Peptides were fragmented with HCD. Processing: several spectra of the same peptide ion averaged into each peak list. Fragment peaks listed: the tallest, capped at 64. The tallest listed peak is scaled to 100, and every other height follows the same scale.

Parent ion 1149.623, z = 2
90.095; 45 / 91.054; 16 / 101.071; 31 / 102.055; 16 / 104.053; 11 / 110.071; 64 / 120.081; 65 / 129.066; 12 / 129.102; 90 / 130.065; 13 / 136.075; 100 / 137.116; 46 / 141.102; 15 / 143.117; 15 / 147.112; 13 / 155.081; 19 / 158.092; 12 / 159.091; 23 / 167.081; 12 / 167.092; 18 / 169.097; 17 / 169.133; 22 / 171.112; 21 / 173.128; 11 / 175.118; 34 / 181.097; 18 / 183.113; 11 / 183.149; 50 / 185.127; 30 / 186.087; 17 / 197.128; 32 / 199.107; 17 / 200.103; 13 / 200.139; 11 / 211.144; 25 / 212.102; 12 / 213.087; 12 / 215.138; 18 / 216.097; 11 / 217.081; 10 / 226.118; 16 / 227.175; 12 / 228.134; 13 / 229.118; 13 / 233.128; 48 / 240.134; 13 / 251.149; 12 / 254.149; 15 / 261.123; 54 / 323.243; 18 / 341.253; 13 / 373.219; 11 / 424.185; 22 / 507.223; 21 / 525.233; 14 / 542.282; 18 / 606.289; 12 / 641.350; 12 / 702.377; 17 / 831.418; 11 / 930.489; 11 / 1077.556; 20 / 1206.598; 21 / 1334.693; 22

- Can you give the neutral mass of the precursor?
  2297.231 Da, obtained as 2 × (m/z − 1.00728).

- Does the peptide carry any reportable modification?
  No.

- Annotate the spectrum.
  175.12 [y1], 373.22 [y3], 702.38 [y6], 831.42 [y7], 930.49 [y8], 1077.56 [y9], 1206.60 [y10], 1334.69 [y11], 341.25 [b3], 158.09 [y1-NH3], 323.24 [b3-H2O], 424.19 [int. PYY], 525.23 [int. PYYT], 102.06 [E immonium], 120.08 [F immonium], 136.08 [Y immonium]

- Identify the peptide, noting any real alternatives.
  KLVPYYTVKEFVESLETPR
Chance of being right: 99%

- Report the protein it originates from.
  6-phosphogluconate dehydrogenase, decarboxylating (gnd, P00350), residues 50 to 68.

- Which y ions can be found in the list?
  y1, y3, y6, y7, y8, y9, y10 and y11.

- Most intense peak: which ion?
  m/z 136.075 corresponds to Y immonium, i.e. the immonium ion of tyrosine.